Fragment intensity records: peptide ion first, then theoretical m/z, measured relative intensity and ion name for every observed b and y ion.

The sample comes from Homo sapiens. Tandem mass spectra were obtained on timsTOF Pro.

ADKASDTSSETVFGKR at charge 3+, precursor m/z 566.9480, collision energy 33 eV
315.1663	81% "b3"
354.2136	52% "y6++"
360.2354	100% "y3"
386.2034	26% "b4"
507.3038	27% "y4"
588.2624	62% "b6"
606.3722	24% "y5"
689.3101	33% "b7"
707.4199	69% "y6"
756.8863	40% "y14++"
836.4625	35% "y7"
923.4945	39% "y8"
992.4167	27% "b10"

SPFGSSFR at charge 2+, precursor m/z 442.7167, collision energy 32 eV
496.2514	24% "y4"
553.2729	100% "y5"
700.3413	61% "y6"
710.3144	18% "b7"
797.3940	24% "y7"

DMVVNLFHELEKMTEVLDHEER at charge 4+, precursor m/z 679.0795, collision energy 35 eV
346.1431	49% "b3"
433.2041	37% "y3"
445.2115	32% "b4"
449.2249	35% "y7++"
564.2700	33% "y9++"
570.2631	45% "y4"
629.7902	73% "y10++"
685.2900	100% "y5"
693.8377	11% "y11++"
798.3741	22% "y6"
814.9011	30% "y13++"
879.4224	29% "y14++"
897.4424	26% "y7"
947.9518	37% "y15++"
1026.4851	32% "y8"
1078.0281	33% "y17++"
1127.5327	12% "y9"